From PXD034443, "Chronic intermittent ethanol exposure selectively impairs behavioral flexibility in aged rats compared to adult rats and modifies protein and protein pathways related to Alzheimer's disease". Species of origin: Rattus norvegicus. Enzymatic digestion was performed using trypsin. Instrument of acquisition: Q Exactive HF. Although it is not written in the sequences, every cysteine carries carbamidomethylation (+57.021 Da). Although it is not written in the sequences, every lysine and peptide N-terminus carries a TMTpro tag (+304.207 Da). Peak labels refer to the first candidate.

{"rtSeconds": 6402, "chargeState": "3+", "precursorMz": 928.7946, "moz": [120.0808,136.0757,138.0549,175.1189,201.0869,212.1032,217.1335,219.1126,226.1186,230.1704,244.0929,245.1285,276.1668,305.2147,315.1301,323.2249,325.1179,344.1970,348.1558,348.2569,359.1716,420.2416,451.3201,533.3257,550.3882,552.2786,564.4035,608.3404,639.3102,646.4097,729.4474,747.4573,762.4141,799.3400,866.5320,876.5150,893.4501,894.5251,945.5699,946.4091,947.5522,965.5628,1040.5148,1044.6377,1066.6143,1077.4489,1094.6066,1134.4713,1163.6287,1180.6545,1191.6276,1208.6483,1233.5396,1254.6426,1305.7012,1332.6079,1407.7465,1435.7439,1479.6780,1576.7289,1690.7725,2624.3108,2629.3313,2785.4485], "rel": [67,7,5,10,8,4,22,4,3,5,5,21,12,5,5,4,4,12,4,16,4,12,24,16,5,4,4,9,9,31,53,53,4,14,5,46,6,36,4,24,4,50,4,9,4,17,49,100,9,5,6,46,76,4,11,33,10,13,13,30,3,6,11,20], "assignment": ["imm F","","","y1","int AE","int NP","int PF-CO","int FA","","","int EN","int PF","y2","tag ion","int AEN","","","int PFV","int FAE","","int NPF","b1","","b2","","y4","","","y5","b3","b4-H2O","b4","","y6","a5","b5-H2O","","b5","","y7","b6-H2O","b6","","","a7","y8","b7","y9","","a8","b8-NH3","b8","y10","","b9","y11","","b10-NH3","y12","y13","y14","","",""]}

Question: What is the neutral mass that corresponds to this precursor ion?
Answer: The m/z less the proton mass (1.00728), all multiplied by 3, is 2783.362 Da.

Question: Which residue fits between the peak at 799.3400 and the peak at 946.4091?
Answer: Gap: 147.0691 | Match: phenylalanine (F) | Residue mass: 147.0684

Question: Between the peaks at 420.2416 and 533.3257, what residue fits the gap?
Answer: The match is leucine or isoleucine (L/I): gap 113.0841, residue mass 113.0841.

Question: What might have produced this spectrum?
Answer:
1) DILTFAENPFVVGMFCSFETR - 99%